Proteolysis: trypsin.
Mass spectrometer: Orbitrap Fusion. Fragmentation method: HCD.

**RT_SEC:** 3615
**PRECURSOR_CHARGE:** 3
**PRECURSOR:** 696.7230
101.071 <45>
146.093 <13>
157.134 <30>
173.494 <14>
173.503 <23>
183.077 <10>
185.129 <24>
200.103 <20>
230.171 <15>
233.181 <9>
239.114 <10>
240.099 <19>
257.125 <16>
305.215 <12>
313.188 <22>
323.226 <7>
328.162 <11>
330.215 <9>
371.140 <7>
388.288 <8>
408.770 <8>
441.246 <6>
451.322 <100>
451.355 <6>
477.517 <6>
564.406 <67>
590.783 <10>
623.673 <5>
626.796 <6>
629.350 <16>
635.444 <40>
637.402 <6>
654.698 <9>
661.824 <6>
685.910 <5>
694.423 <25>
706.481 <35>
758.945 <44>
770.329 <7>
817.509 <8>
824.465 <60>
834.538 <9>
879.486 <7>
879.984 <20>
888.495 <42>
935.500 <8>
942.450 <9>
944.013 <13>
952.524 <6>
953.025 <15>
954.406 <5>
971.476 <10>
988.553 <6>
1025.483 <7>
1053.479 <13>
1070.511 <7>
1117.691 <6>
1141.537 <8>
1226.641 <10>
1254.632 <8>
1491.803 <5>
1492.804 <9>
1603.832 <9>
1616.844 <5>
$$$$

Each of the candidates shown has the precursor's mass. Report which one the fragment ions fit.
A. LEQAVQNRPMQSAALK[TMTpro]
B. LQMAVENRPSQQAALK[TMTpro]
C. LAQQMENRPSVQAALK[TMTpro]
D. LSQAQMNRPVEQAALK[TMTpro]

C, peptide LAQQMENRPSVQAALK[TMTpro]. Matching the b and y ions to the spectrum gives 4 for A, 6 for B, 17 for C and 6 for D.

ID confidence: almost certain
Peak annotations:
imm Q: 101.071
a2: 157.134
b2: 185.129
internal-AQ: 200.103
internal-QQ: 257.125
intact tag: 305.215
b3: 313.188
internal-AQQ: 328.162
b4: 441.246
y1: 451.322
y2: 564.406
y3: 635.444
y9^2: 637.402
y10-NH3^2: 685.910
y10^2: 694.423
y4: 706.481
y11^2: 758.945
y5-NH3: 817.509
y12^2: 824.465
y5: 834.538
y13-H2O^2: 879.486
y13-NH3^2: 879.984
y13^2: 888.495
y14-NH3^2: 944.013
y14^2: 952.524
b8: 971.476
y8: 1117.691
a11: 1226.641
b11: 1254.632